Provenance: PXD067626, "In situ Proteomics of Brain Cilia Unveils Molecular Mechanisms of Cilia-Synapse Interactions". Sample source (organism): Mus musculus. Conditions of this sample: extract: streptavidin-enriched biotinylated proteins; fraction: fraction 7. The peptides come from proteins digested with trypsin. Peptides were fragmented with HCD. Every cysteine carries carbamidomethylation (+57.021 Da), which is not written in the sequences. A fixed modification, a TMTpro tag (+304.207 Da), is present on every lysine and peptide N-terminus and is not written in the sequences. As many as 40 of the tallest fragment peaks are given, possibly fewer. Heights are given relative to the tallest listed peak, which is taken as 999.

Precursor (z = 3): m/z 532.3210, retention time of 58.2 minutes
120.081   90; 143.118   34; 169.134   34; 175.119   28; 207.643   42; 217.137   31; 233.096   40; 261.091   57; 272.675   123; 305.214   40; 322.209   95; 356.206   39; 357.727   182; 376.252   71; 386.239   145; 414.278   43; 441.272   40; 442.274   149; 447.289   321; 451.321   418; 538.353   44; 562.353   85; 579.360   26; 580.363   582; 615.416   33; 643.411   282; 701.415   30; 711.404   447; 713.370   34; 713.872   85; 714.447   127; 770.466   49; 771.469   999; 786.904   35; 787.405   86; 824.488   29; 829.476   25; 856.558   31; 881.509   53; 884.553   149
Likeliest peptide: AAPVAGLMEK, probability 0.99
Chemical formula: C59[13C]14H125N13[15N]4O19S
Explained intensity: 72%
Bonds covered: 8 of 9
Species: Mus musculus
Observed mass: 1593.941 Da
Order not fixed by the main ion series: P3-V4
Ions assigned: 233.096 int ME-CO | 261.091 int ME | 305.214 cleaved tag | 356.206 y3++ | 376.252 b1 | 447.289 b2 | 451.321 y1 | 562.353 y2-H2O | 580.363 y2 | 615.416 a4 | 643.411 b4 | 711.404 y3 | 714.447 b5 | 771.469 b6 | 824.488 y4 | 856.558 a7 | 881.509 y5 | 884.553 b7